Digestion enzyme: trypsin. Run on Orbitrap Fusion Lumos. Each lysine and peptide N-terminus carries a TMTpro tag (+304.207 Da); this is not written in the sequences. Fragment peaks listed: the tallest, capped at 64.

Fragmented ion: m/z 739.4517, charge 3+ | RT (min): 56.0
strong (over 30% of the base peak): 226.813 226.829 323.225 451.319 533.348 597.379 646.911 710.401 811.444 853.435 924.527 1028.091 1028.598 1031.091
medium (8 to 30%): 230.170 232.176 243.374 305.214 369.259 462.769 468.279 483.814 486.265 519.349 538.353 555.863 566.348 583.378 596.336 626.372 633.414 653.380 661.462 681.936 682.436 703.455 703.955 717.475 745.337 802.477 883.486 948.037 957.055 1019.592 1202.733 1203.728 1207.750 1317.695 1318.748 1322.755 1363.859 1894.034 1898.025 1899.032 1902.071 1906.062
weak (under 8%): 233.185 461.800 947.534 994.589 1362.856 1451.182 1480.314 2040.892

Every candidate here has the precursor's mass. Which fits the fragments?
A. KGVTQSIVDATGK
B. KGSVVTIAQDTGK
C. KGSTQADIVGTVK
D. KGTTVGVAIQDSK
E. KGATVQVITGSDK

Option E. The matched b and y ions number 2 for A, 2 for B, 2 for C, 4 for D and 13 for E.

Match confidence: 0.99
Explained peaks:
* 451.319 = y1
* 566.348 = y2
* 653.380 = y3
* 710.401 = y4
* 811.444 = y5
* 924.527 = y6
* 462.769 = y6^2
* 369.259 = b1^2
* 483.814 = b4^2
* 533.348 = b5^2
* 597.379 = b6^2
* 646.911 = b7^2
* 703.455 = b8^2
* 305.214 = whole tag
* 703.955 = b8^2 isotope